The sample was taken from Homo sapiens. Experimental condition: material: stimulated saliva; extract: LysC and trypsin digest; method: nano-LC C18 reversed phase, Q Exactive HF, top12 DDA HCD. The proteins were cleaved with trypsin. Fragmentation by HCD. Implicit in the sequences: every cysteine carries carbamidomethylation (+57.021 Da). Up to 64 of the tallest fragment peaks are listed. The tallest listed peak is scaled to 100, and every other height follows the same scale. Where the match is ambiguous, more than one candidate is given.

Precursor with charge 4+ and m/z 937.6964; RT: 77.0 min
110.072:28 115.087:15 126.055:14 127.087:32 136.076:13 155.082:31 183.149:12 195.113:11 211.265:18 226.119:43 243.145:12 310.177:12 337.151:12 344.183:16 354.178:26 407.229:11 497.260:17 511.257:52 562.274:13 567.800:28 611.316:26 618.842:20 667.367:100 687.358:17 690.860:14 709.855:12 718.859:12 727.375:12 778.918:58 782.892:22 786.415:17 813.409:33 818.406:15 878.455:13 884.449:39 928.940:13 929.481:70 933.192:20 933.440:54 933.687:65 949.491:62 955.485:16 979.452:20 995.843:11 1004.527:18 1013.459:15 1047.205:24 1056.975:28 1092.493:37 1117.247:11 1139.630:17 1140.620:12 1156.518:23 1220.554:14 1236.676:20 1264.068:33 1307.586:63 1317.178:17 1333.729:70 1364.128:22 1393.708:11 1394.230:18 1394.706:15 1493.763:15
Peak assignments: {"Imm-H": 110.072, "b2-NH3++": 127.087, "Imm-Y": 136.076, "b9++": 511.257, "b10++": 567.800, "b11++": 611.316, "b13-H2O++": 709.855, "b13++": 718.859, "b14++": 782.892, "b7": 813.409, "b15++": 818.406, "b8": 884.449, "prec-H2O++++": 933.192, "prec-NH3++++": 933.440, "prec-NH3++++ isotope": 933.687, "y19++": 1013.459, "y20++": 1056.975, "y21++": 1092.493, "y22++": 1156.518, "y23++": 1220.554, "y24++": 1264.068, "y25++": 1307.586, "y26++": 1364.128}
Top hit: RLLEGEDAHLSSQQASGQSYSSREVFTSSSSSSSR - 0.90
Mods: none
Precursor mass error: +5.2 ppm
Intensity explained: 42%
Cleavages seen: 10 of 34
Precursor neutral mass: 3746.756 Da